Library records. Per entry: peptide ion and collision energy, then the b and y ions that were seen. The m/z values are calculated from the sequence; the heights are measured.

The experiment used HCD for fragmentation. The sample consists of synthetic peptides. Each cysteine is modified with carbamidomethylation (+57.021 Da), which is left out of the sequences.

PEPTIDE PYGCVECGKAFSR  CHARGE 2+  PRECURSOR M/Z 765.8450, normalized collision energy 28
[175.12,8] <y1>
[261.12,25] <b2>
[262.15,10] <y2>
[318.14,18] <b3>
[409.22,14] <y3>
[478.18,24] <b4>
[480.26,24] <y4>
[527.26,2] <y9²⁺>
[577.24,17] <b5>
[607.28,7] <y10²⁺>
[608.35,3] <y5>
[635.79,100] <y11²⁺>
[665.37,18] <y6>
[706.29,12] <b6>
[717.32,69] <y12²⁺>
[825.40,32] <y7>
[866.32,3] <b7>
[954.45,58] <y8>
[1051.43,11] <b9>
[1053.51,42] <y9>
[1122.47,3] <b10>
[1213.55,13] <y10>
[1269.54,6] <b11>
[1270.57,66] <y11>
[1433.63,9] <y12>

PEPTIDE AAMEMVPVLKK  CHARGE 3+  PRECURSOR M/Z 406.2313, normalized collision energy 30
[143.08,20] <b2>
[147.11,9] <y1>
[274.12,9] <b3>
[275.21,20] <y2>
[292.71,32] <y5²⁺>
[342.24,2] <y6²⁺>
[388.29,26] <y3>
[403.16,19] <b4>
[407.76,1] <y7²⁺>
[472.29,2] <y8²⁺>
[487.36,12] <y4>
[534.21,5] <b5>
[537.81,3] <y9²⁺>
[573.32,1] <y10²⁺>
[584.41,100] <y5>
[633.27,1] <b6>
[683.48,13] <y6>
[814.52,18] <y7>
[943.56,12] <y8>

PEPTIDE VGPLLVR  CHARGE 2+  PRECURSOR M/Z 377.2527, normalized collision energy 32
[157.10,11] <b2>
[175.12,24] <y1>
[250.68,1] <y4²⁺>
[254.15,2] <b3>
[274.19,18] <y2>
[299.21,63] <y5²⁺>
[327.72,5] <y6²⁺>
[367.23,1] <b4>
[387.27,95] <y3>
[480.32,2] <b5>
[500.36,100] <y4>
[597.41,45] <y5>
[654.43,91] <y6>